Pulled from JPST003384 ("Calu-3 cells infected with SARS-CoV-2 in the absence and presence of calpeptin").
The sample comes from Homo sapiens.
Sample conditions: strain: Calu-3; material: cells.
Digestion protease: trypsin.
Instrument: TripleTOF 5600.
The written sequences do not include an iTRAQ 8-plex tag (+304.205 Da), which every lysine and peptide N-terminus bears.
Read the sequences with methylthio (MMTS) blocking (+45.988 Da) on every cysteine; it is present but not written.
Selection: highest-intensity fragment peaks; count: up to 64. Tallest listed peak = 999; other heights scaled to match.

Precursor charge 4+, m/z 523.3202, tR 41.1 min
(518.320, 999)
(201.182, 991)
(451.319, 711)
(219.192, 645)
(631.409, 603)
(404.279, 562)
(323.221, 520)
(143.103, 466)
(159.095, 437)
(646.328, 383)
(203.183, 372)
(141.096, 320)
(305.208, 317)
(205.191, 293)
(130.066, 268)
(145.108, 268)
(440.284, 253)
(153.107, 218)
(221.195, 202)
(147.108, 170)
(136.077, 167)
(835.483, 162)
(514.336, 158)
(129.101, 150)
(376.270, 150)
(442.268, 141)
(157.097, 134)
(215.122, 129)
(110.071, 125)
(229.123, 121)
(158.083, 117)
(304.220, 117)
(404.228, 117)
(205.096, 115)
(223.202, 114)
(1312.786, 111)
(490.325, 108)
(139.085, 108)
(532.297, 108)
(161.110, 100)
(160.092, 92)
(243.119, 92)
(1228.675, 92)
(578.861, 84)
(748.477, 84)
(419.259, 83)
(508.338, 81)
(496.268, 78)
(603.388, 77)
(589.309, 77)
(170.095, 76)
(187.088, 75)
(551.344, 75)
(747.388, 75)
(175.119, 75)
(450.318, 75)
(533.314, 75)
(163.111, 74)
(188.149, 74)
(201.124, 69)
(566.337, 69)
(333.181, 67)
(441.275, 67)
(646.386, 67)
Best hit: VNIFGVESGKK, highly likely, 90%
PTMs: only the fixed ones; Error: -7.0 ppm; Backbone bonds with an ion: 8 of 10; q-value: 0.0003; Organism: Homo sapiens
Assigned peaks:
305.208 → intact tag
404.279 → b(1)
419.259 → y(6)³⁺
451.319 → y(1)
490.325 → a(2)
514.336 → y(4)²⁺
518.320 → b(2)
578.861 → y(5)²⁺
631.409 → b(3)
835.483 → b(5)
1312.786 → y(7)